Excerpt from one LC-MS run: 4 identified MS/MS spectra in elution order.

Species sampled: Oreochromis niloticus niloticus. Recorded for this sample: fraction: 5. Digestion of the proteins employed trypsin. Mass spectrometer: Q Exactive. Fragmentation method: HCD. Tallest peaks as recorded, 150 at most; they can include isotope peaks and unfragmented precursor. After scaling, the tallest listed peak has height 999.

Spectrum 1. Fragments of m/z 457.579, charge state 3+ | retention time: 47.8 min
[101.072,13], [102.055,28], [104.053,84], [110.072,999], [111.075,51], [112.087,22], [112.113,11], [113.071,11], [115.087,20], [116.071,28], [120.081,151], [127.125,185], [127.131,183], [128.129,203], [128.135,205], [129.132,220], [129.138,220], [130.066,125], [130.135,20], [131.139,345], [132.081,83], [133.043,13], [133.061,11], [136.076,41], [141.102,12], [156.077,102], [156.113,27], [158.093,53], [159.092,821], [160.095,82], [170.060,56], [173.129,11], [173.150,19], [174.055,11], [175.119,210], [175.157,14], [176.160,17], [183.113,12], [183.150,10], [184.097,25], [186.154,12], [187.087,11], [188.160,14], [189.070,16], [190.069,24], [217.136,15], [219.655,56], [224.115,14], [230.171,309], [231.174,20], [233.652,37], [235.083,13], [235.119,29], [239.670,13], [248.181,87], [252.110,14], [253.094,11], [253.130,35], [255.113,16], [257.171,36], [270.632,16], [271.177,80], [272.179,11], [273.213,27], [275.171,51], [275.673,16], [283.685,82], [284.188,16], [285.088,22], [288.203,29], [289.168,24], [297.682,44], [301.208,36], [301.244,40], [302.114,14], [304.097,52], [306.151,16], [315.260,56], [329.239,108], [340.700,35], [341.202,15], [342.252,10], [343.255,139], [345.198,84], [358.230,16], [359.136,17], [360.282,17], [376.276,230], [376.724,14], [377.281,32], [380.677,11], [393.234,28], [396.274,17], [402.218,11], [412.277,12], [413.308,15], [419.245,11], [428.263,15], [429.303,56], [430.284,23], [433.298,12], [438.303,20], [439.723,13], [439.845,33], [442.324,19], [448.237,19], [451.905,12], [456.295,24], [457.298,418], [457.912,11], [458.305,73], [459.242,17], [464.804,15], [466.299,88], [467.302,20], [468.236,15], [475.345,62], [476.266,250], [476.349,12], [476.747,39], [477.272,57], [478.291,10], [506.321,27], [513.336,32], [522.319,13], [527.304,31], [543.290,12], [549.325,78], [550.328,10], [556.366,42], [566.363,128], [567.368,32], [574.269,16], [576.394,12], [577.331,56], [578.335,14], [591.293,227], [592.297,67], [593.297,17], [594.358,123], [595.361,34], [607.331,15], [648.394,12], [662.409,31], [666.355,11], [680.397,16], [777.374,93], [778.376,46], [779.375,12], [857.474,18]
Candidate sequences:
#1 [+229.1629]-INHWDGMIR | near certain
Fragment assignments: 175.12 y1 +R; 288.20 y2 +I; 419.25 y3 +M; 476.27 y4 +G; 591.29 y5 +D; 777.37 y6 +W; 343.26 b1 +[+229.1629]-I; 594.36 b3 +NH; 297.68 b3^2+; 448.24 b5^2+ +WD; 476.75 b6^2+ +G; 158.09 y1-NH3; 271.18 y2-NH3; 402.22 y3-NH3; 459.24 y4-NH3; 574.27 y5-NH3; 380.68 y6-NH3^2+; 577.33 b3-NH3; 289.17 b3-NH3^2+; 439.72 b5-NH3^2+; 468.24 b6-NH3^2+; 315.26 a1; 429.30 a2; 566.36 a3; 451.91 p-NH3^3+; 189.07 int GM; 224.12 int NH-CO; 252.11 int NH; 302.11 int WD; 304.10 int DGM; 359.14 int WDG; 104.05 imm. M; 110.07 imm. H; 112.09 imm. R-NH3; 159.09 imm. W; 230.17 whole tag; 127.13 reporter ion; 127.13 reporter ion; 128.13 reporter ion; 128.14 reporter ion; 129.13 reporter ion; 129.14 reporter ion; 130.14 reporter ion; 131.14 reporter ion; 111.08 imm. H 13C; 160.10 imm. W 13C; 231.17 whole tag 13C; 272.18 y2-NH3 13C; 477.27 y4 13C; 567.37 a3 13C; 578.34 b3-NH3 13C; 592.30 y5 13C; 593.30 y5 13C2; 595.36 b3 13C; 778.38 y6 13C; 779.38 y6 13C2

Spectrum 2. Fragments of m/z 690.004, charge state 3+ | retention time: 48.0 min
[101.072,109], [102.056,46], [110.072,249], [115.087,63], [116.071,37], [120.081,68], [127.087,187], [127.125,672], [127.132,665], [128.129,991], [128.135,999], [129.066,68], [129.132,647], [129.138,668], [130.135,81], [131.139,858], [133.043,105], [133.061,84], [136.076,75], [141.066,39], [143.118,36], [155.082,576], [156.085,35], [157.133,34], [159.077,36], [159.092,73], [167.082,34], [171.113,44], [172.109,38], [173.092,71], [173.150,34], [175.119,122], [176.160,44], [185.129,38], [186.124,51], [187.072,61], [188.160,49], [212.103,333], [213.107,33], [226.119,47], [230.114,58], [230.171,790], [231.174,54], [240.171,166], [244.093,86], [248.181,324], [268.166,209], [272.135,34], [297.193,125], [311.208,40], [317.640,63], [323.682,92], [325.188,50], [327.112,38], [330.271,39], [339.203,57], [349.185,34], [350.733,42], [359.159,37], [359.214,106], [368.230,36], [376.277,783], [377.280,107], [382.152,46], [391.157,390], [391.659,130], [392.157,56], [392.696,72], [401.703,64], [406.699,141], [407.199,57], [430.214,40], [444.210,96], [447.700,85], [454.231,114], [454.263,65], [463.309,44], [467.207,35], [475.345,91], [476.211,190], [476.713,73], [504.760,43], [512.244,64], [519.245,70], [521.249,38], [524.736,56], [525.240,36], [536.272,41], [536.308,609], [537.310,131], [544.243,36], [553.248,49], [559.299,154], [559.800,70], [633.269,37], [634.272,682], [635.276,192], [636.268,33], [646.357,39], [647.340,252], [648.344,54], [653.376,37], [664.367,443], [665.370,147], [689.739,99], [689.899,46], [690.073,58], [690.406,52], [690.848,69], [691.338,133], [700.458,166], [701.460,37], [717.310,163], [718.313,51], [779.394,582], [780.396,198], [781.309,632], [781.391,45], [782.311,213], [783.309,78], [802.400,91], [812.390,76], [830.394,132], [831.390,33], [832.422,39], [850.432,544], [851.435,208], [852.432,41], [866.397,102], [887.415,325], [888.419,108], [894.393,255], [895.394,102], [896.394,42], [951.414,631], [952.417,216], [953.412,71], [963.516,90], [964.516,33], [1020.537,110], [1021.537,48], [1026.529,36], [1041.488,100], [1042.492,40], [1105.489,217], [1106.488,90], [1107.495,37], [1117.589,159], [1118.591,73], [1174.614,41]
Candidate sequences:
#1 [+229.1629]-EC[+57.0215]DM[+15.9949]LGPGLADQC[+57.0215]K[+229.1629] | near certain
Fragment assignments: 376.28 y1 +K[+229.1629]; 536.31 y2 +C[+57.0215]; 664.37 y3 +Q; 779.39 y4 +D; 850.43 y5 +A; 963.52 y6 +L; 1020.54 y7 +G; 1117.59 y8 +P; 559.30 y8^2+; 1174.61 y9 +G; 359.21 b1 +[+229.1629]-E; 519.25 b2 +C[+57.0215]; 634.27 b3 +D; 781.31 b4 +M[+15.9949]; 894.39 b5 +L; 951.41 b6 +G; 1105.49 b8 +PG; 646.36 y3-H2O; 647.34 y3-NH3; 832.42 y5-H2O; 717.31 b4-CH4SO; 830.39 b5-CH4SO; 887.42 b6-CH4SO; 1041.49 b8-CH4SO; 866.40 a5; 127.09 int GP-CO; 143.12 int LG-CO; 155.08 int GP; 157.13 int LA-CO; 159.08 int AD-CO; 171.11 int LG; 185.13 int LA; 187.07 int AD; 212.10 int GPG; 244.09 int DQ; 268.17 int LGP; 325.19 int LGPG; 339.20 int PGLA; 454.23 int PGLAD; 101.07 imm. Q; 102.06 imm. E; 133.04 imm. C(cam); 230.17 whole tag; 127.13 reporter ion; 127.13 reporter ion; 128.13 reporter ion; 128.14 reporter ion; 129.13 reporter ion; 129.14 reporter ion; 130.14 reporter ion; 131.14 reporter ion; 156.09 int GP 13C; 213.11 int GPG 13C; 231.17 whole tag 13C; 377.28 y1 13C; 537.31 y2 13C; 559.80 y8^2+ 13C; 635.28 b3 13C; 648.34 y3-NH3 13C; 665.37 y3 13C; 718.31 b4-CH4SO 13C; 780.40 y4 13C; 782.31 b4 13C; 783.31 b4 13C2; 831.39 b5-CH4SO 13C; 851.44 y5 13C; 852.43 y5 13C2; 888.42 b6-CH4SO 13C; 895.39 b5 13C; 896.39 b5 13C2; 952.42 b6 13C; 953.41 b6 13C2; 964.52 y6 13C; 1021.54 y7 13C; 1042.49 b8-CH4SO 13C; 1106.49 b8 13C; 1107.50 b8 13C2; 1118.59 y8 13C

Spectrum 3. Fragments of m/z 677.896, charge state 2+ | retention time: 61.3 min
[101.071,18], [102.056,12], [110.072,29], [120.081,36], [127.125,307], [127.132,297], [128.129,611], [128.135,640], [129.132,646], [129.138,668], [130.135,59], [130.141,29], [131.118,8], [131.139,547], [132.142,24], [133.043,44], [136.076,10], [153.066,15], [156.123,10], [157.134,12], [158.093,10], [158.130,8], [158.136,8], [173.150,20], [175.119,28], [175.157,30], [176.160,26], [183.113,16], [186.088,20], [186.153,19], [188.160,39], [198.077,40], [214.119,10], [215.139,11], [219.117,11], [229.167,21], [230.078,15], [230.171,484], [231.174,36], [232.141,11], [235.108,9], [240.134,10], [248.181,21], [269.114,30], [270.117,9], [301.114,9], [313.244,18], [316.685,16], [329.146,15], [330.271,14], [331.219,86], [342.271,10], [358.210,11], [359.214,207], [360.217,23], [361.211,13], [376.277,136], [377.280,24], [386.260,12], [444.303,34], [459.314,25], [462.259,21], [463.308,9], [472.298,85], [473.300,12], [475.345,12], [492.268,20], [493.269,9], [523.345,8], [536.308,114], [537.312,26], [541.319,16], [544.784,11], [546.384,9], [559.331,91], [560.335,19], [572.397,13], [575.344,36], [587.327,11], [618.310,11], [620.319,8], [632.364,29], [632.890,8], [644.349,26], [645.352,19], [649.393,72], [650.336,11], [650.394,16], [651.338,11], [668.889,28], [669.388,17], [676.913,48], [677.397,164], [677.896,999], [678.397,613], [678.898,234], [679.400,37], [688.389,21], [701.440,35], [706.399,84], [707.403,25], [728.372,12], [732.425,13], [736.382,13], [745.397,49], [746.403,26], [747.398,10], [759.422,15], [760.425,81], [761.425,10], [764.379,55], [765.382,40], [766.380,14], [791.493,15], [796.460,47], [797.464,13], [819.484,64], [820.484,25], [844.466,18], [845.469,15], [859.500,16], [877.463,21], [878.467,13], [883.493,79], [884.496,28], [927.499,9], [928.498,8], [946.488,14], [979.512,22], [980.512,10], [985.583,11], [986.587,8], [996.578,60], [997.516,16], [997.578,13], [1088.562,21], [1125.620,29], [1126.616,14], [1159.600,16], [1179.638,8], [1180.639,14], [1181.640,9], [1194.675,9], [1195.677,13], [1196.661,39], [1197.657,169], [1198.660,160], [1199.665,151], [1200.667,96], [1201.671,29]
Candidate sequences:
#1 [+229.1629]-ELSFIC[+57.0215]K[+229.1629] | near certain
Fragment assignments: 376.28 y1 +K[+229.1629]; 536.31 y2 +C[+57.0215]; 649.39 y3 +I; 796.46 y4 +F; 883.49 y5 +S; 996.58 y6 +L; 359.21 b1 +[+229.1629]-E; 472.30 b2 +L; 559.33 b3 +S; 706.40 b4 +F; 819.48 b5 +I; 979.51 b6 +C[+57.0215]; 632.36 y3-NH3; 541.32 b3-H2O; 688.39 b4-H2O; 331.22 a1; 444.30 a2; 791.49 a5; 668.89 p-H2O^2+; 677.90 p^2+; 102.06 imm. E; 120.08 imm. F; 133.04 imm. C(cam); 230.17 whole tag; 127.13 reporter ion; 127.13 reporter ion; 128.13 reporter ion; 128.14 reporter ion; 129.13 reporter ion; 129.14 reporter ion; 130.14 reporter ion; 130.14 reporter ion; 131.14 reporter ion; 132.14 reporter ion 13C; 231.17 whole tag 13C; 360.22 b1 13C; 377.28 y1 13C; 473.30 b2 13C; 537.31 y2 13C; 560.34 b3 13C; 650.39 y3 13C; 669.39 p-H2O^2+ 13C; 678.40 p^2+ 13C; 678.90 p^2+ 13C2; 679.40 p^2+ 13C3; 707.40 b4 13C; 797.46 y4 13C; 820.48 b5 13C; 884.50 y5 13C; 980.51 b6 13C; 997.58 y6 13C

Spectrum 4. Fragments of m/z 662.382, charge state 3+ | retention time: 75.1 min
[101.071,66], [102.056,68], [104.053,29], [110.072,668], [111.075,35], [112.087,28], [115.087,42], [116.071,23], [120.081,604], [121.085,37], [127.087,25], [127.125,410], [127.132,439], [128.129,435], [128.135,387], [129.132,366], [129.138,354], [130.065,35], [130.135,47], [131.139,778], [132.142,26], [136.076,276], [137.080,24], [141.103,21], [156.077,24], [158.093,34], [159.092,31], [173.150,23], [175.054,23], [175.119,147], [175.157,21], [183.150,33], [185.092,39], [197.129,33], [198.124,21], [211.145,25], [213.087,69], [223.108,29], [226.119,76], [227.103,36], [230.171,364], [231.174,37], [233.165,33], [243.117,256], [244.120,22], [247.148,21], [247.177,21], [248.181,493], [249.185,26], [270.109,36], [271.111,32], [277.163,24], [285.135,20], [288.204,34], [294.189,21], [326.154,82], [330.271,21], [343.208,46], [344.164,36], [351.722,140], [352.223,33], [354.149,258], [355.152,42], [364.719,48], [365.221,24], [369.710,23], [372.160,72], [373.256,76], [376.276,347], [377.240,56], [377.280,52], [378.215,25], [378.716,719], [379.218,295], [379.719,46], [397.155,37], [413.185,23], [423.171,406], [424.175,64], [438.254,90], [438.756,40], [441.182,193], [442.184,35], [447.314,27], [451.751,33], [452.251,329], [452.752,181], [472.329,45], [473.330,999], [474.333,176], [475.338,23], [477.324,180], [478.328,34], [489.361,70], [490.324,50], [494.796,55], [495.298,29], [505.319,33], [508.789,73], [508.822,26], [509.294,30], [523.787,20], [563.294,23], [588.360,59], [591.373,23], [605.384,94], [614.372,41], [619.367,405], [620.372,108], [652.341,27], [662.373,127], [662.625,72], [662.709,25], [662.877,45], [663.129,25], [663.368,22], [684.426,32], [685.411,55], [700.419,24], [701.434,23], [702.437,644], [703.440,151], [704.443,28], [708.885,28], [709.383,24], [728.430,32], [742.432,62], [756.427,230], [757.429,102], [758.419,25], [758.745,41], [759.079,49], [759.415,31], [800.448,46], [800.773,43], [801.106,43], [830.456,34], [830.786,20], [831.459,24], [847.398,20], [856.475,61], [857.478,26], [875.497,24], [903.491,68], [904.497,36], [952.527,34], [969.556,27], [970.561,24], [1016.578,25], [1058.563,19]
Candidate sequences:
#1 [+229.1629]-FLEHFILNGPDPK[+229.1629] | near certain
Fragment assignments: 376.28 y1 +K[+229.1629]; 473.33 y2 +P; 588.36 y3 +D; 685.41 y4 +P; 343.21 y4^2+; 742.43 y5 +G; 856.48 y6 +N; 969.56 y7 +L; 377.24 b1 +[+229.1629]-F; 490.32 b2 +L; 619.37 b3 +E; 756.43 b4 +H; 378.72 b4^2+; 903.49 b5 +F; 452.25 b5^2+; 1016.58 b6 +I; 508.79 b6^2+; 952.53 y7-NH3; 369.71 b4-H2O^2+; 591.37 a3; 728.43 a4; 875.50 a5; 185.09 int PD-CO; 213.09 int PD; 270.11 int GPD; 285.14 int HF; 102.06 imm. E; 110.07 imm. H; 120.08 imm. F; 230.17 whole tag; 127.13 reporter ion; 127.13 reporter ion; 128.13 reporter ion; 128.14 reporter ion; 129.13 reporter ion; 129.14 reporter ion; 130.14 reporter ion; 131.14 reporter ion; 111.08 imm. H 13C; 121.09 imm. F 13C; 132.14 reporter ion 13C; 231.17 whole tag 13C; 377.28 y1 13C; 379.22 b4^2+ 13C; 379.72 b4^2+ 13C2; 452.75 b5^2+ 13C; 474.33 y2 13C; 475.34 y2 13C2; 509.29 b6^2+ 13C; 620.37 b3 13C; 757.43 b4 13C; 857.48 y6 13C; 904.50 b5 13C; 970.56 y7 13C